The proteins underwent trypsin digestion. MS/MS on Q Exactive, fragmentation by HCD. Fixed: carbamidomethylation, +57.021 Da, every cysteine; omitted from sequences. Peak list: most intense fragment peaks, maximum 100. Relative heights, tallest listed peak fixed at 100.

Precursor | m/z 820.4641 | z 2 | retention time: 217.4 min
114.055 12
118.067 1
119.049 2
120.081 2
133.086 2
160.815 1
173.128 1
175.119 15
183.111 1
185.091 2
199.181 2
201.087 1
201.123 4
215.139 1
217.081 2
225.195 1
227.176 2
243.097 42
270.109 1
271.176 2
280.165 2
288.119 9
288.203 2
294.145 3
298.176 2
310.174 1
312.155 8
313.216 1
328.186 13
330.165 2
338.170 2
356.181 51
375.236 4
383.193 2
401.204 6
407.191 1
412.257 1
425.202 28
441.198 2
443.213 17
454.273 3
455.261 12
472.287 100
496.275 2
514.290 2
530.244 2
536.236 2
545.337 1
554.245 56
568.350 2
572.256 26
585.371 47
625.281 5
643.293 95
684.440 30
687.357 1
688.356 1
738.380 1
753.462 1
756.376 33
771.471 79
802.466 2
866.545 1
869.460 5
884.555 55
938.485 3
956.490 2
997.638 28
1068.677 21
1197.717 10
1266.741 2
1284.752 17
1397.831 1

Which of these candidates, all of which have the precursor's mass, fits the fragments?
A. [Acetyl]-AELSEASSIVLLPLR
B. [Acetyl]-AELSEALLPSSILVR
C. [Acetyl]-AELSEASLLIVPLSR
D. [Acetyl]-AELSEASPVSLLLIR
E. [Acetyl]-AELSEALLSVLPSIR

Candidate E: [Acetyl]-AELSEALLSVLPSIR. b and y ions matched: 13 for A, 16 for B, 16 for C, 13 for D and 22 for E.

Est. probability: 99%
Marked peaks:
  175.119 y1
  288.203 y2
  375.236 y3
  472.287 y4
  585.371 y5
  684.440 y6
  771.471 y7
  884.555 y8
  997.638 y9
  1068.677 y10
  1197.717 y11
  1284.752 y12
  1397.831 y13
  114.055 b1
  243.097 b2
  356.181 b3
  443.213 b4
  572.256 b5
  643.293 b6
  756.376 b7
  869.460 b8
  956.490 b9
  271.176 y2-NH3
  454.273 y4-H2O
  455.261 y4-NH3
  568.350 y5-NH3
  753.462 y7-H2O
  866.545 y8-H2O
  1266.741 y12-H2O
  338.170 b3-H2O
  425.202 b4-H2O
  554.245 b5-H2O
  625.281 b6-H2O
  938.485 b9-H2O
  328.186 a3
  173.128 internal-LS-CO
  183.111 internal-LS-H2O
  185.091 internal-PS
  199.181 internal-LL-CO
  201.087 internal-EA
  201.123 internal-LS
  217.081 internal-SE
  227.176 internal-LL
  270.109 internal-SEA-H2O
  280.165 internal-LPS-H2O
  288.119 internal-SEA
  298.176 internal-LPS
  312.155 internal-ELS-H2O
  330.165 internal-ELS
  401.204 internal-LSEA